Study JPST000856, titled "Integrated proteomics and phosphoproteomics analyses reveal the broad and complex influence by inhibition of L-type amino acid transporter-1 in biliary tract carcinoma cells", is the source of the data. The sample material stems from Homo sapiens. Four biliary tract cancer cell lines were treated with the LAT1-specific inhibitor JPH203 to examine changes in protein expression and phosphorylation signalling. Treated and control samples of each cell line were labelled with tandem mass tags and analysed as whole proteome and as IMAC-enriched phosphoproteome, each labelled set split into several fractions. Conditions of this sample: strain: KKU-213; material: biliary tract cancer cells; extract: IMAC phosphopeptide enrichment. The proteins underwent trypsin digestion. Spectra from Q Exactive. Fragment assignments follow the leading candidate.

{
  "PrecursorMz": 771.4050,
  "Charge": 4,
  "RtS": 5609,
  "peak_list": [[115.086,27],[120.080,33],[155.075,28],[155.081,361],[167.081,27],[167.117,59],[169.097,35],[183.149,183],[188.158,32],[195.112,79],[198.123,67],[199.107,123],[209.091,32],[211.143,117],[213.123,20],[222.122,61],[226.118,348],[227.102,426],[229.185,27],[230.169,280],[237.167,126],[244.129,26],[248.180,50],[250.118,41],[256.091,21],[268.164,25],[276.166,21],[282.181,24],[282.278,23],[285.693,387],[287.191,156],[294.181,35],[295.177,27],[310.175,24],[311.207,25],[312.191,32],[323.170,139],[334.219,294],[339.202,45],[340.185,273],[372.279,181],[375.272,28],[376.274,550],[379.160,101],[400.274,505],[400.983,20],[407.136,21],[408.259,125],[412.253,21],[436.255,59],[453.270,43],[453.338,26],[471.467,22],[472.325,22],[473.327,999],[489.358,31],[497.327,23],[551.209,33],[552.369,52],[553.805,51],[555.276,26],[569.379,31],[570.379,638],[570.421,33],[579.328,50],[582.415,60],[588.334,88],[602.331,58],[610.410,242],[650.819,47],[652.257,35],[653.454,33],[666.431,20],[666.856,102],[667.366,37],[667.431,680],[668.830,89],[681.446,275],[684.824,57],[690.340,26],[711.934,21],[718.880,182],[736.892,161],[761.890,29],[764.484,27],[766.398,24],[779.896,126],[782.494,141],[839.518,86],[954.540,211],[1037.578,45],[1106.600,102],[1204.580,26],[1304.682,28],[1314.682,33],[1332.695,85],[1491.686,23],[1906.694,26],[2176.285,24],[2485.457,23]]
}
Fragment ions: 376.274 = y1 +K[TMT6plex]; 473.327 = y2 +P; 237.167 = y2++; 570.379 = y3 +P; 285.693 = y3++; 667.431 = y4 +P; 334.219 = y4++; 287.191 = b1 +[TMT6plex]-G; 400.274 = b2 +I; 497.327 = b3 +P; 610.410 = b4 +L; 681.446 = b5 +A; 782.494 = b6 +T; 839.518 = b7 +G; 954.540 = b8 +D; 552.369 = y3-H2O; 764.484 = b6-H2O; 1037.578 = b9-H3PO4; 1204.580 = b10-H3PO4; 372.279 = a2; 582.415 = a4; 653.454 = a5; 155.081 = PG internal; 167.117 = PP-CO internal; 169.097 = AP internal; 183.149 = IP-CO internal; 195.112 = PP internal; 199.107 = PE-CO internal; 209.091 = PE-H2O internal; 211.143 = IP internal; 226.118 = PGA internal; 227.102 = PE internal; 268.164 = LPG internal; 282.181 = PLA internal; 323.170 = PGAP internal; 339.202 = LPGA internal; 340.185 = PEL internal; 436.255 = PGAPL internal; 453.270 = PELL internal; 555.276 = PLATGD internal; 230.169 = tag ion
Shortlist:
1) [TMT6plex]-GIPLATGDT[Phospho]S[Phospho]PEPELLPGAPLPPPK[TMT6plex]: high, 99%
Elemental formula: C129[13C]8H224N28[15N]2O45P2 | Mass error: +2.0 ppm | Matched intensity: 76% | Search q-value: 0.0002 | Protein match: Eukaryotic translation initiation factor 3 subunit G (EIF3G, O75821) | Position in protein: 33-57 | Protein's organism: Homo sapiens | Neutral mass: 3081.591 Da | Order not fixed by the main ion series: T9-L21